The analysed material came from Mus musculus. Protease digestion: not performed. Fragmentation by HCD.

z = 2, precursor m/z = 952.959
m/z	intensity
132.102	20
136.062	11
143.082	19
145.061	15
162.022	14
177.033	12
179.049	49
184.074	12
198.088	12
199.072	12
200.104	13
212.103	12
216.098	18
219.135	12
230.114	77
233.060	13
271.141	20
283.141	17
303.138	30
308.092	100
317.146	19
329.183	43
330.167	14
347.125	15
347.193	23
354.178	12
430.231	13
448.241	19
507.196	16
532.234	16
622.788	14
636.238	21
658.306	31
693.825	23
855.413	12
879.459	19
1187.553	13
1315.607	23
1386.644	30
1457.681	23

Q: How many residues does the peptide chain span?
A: It has 20 residues.

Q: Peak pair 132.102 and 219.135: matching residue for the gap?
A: Spacing 87.033 -> serine (S), residue mass 87.032.

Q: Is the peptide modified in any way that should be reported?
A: Nope.

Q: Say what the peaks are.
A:
132.102  y1+ +L
219.135  y2+ +S
347.193  y3+ +Q
448.241  y4+ +T
143.082  b2+ +AA
271.141  b3+ +Q
855.413  b8+
1187.553  b12+
622.788  b13++ +G
1315.607  b14+ +A
658.306  b14++
1386.644  b15+ +A
693.825  b15++
1457.681  b16+ +A
329.183  y3-H2O+
330.167  y3-NH3+
430.231  y4-H2O+
198.088  SGA-H2O internal
200.104  GAA internal
216.098  SGA internal
317.146  TQS internal

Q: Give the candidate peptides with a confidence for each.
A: AAQGQYVHTGSSGAAATQSL 99%

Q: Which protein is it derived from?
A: Fructose-bisphosphate aldolase B (Aldob, Q91Y97), residues 338 to 357.

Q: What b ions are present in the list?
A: b2, b3, b8, b12, b13, b14, b15 and b16.